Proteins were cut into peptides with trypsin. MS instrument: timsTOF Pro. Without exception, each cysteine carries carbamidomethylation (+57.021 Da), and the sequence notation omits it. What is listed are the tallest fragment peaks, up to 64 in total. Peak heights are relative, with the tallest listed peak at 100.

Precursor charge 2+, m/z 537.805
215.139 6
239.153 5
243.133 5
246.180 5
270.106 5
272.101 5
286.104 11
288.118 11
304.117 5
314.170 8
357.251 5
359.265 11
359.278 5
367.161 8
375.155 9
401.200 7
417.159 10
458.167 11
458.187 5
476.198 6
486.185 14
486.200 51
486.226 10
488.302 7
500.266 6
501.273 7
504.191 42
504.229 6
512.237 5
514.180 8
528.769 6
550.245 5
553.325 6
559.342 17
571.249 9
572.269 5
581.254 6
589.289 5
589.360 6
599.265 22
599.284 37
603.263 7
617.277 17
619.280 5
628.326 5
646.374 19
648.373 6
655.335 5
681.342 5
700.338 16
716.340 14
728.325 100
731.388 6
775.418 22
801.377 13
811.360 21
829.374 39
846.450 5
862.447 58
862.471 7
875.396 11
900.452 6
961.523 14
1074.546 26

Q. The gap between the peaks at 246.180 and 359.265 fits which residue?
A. The two peaks differ by 113.085; this matches leucine or isoleucine (L/I), residue mass 113.084.

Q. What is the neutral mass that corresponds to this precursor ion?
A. From (m/z − 1.00728) × 2 we get 1073.595 Da.

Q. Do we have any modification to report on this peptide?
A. No modifications to list.

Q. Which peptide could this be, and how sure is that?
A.
1. LVSESAELVK, 0.99

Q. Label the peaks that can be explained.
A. y2 (246.180), y3 (359.265), y4 (488.302), y5 (559.342), y6 (646.374), b7 (716.340), y7 (775.418), y8 (862.447), y9 (961.523)

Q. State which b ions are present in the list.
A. b7.

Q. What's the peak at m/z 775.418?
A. The signal at m/z 775.418 is annotated y7: the last 7 residues (ESAELVK), charge 1+.

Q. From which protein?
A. Albumin 1 (alb1, P21848, Salmo salar), residues 598 to 607 (not unique: other genes encoding it, 2).

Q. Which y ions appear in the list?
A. y2, y3, y4, y5, y6, y7, y8 and y9.